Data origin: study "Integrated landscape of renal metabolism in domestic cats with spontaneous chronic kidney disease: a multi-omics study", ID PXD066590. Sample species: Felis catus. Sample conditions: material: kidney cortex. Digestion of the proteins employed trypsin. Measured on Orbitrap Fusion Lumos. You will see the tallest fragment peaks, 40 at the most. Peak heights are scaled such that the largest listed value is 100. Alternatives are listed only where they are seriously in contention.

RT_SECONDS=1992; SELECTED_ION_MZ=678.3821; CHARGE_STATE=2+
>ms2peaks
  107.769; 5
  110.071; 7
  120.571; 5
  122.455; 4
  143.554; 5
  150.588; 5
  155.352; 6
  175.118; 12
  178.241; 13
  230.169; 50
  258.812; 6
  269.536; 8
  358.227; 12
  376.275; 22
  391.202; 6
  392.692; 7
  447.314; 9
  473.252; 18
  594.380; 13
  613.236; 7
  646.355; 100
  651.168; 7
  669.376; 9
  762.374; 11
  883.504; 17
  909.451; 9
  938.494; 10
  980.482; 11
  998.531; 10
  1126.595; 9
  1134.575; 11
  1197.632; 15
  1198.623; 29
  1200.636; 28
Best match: [+229.1629]-QDSTTFAK[+229.1629] - near certain
Monoisotopic mass: 1354.7498 Da; Mass error: -0.1 ppm; Intensity explained: 38%; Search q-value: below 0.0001; From protein: LIM domain 7 (LMO7, A0ABI7W017); Protein's organism: Felis catus
Fragment ions: {"230.17": "intact tag", "358.23": "b1", "376.28": "y1", "447.31": "y2", "473.25": "b2", "594.38": "y3", "669.38": "p-H2O++", "762.37": "b5", "883.50": "y6", "909.45": "b6", "980.48": "b7", "998.53": "y7"}